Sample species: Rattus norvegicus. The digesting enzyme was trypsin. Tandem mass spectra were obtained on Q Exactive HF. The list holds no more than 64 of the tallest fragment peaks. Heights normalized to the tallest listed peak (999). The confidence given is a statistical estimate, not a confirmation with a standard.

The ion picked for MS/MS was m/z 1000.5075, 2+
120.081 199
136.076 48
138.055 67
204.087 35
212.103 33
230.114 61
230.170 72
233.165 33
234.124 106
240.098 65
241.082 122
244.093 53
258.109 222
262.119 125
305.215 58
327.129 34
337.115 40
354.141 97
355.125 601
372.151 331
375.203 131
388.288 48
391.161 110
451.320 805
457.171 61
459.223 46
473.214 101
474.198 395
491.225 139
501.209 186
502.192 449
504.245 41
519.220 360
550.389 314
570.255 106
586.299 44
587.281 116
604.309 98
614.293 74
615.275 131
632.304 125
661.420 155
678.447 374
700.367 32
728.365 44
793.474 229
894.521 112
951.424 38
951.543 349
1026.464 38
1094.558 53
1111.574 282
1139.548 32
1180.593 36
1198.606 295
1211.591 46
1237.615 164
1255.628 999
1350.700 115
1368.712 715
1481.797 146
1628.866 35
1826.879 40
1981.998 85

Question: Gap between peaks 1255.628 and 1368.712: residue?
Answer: The separation is 113.084, consistent with leucine or isoleucine (L/I) at residue mass 113.084.

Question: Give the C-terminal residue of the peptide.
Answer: Lysine, i.e. K.

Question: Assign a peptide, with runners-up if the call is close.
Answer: QENFILGSC[+57.0215]GTDQVK[+304.2071]
Conf.: 99%

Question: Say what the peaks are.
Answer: 120.081 [Imm-F] | 230.114 [a2] | 234.124 [NF-CO internal] | 240.098 [b2-H2O] | 241.082 [b2-NH3] | 244.093 [EN internal] | 258.109 [b2] | 262.119 [NF internal] | 305.215 [whole tag] | 354.141 [b3-H2O] | 355.125 [b3-NH3] | 372.151 [b3] | 375.203 [NFI internal] | 391.161 [ENF internal] | 451.320 [y1] | 491.225 [a4] | 501.209 [b4-H2O] | 502.192 [b4-NH3] | 504.245 [ENFI internal] | 519.220 [b4] | 550.389 [y2] | 604.309 [a5] | 614.293 [b5-H2O] | 615.275 [b5-NH3] | 632.304 [b5] | 661.420 [y3-NH3] | 678.447 [y3] | 728.365 [b6-NH3] | 793.474 [y4] | 894.521 [y5] | 951.543 [y6] | 1094.558 [y7-NH3] | 1111.574 [y7] | 1180.593 [y8-H2O] | 1198.606 [y8] | 1237.615 [y9-H2O] | 1255.628 [y9] | 1350.700 [y10-H2O] | 1368.712 [y10] | 1481.797 [y11] | 1628.866 [y12]

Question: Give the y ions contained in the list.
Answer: y1, y2, y3, y4, y5, y6, y7, y8, y9, y10, y11 and y12.

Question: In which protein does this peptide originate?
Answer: Protein rogdi homolog (Rogdi, Q4V7D2), residues 58 to 72 (other genes whose proteins hold it: 1).

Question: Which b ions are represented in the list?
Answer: b2, b3, b4 and b5.